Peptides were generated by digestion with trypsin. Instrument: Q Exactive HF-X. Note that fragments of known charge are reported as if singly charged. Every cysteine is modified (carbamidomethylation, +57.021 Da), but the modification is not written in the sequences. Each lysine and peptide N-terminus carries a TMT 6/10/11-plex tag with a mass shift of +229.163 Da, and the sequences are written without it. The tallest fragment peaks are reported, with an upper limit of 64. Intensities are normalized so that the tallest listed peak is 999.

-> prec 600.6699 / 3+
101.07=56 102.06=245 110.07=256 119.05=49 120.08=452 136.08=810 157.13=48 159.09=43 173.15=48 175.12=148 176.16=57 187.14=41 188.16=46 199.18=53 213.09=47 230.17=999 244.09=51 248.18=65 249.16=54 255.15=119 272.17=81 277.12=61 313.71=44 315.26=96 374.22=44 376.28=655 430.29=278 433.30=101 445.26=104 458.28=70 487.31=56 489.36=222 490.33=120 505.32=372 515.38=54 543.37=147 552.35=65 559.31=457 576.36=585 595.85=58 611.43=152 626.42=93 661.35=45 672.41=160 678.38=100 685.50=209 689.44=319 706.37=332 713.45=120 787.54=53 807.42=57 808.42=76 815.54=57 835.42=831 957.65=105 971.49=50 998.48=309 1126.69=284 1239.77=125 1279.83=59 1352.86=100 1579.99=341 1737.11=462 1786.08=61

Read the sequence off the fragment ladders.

The precursor m/z of 600.6699 at charge 3+ translates to a neutral mass of 1798.988 Da.

y series | from C-terminus | start H2O + H+ (19.018):
y1 376.28: +357.26 = K(+229.16)
y2 505.32: +129.04 = E
y3 576.36: +71.04 = A
y4 689.44: +113.08 = L/I
How far from the last y ion to MH+? 1110.56 = an unresolved gap

For the b series, read from the N-terminus and start from a proton (1.007):
b2 374.22: +373.21 = a gap that fits G + S, after taking off the terminal +229.16 (order open)
b3 445.26: +71.04 = A
b4 559.31: +114.05 = N
b5 706.37: +147.06 = F
b6 835.42: +129.05 = E
b7 998.48: +163.06 = Y

Given the precursor mass, the b ion at 998.48 and the y ion at 689.44 break bonds that are 113.08 apart: L/I

The steps fix (373.21 Da)ANFEYLLAEK, where a mass stands for residues that they leave open. L is written for L/I.

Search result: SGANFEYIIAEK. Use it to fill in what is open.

- [TMT6plex]-SG: calculated 373.216, observed 373.21
Whole peptide: calculated 1798.987 Da, measured 1798.988.

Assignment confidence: very strong, 99%
Ion assignments: 230.17 tag ion; 835.42 b6; 136.08 imm(Y); 376.28 y1; 576.36 y3; 559.31 b4; 120.08 imm(F); 505.32 y2; 706.37 b5; 689.44 y4; 998.48 b7; 102.06 imm(E); 672.41 y4-NH3; 445.26 b3; 678.38 y9^2; 277.12 int(FE); 807.42 a6; 487.31 y2-H2O; 374.22 b2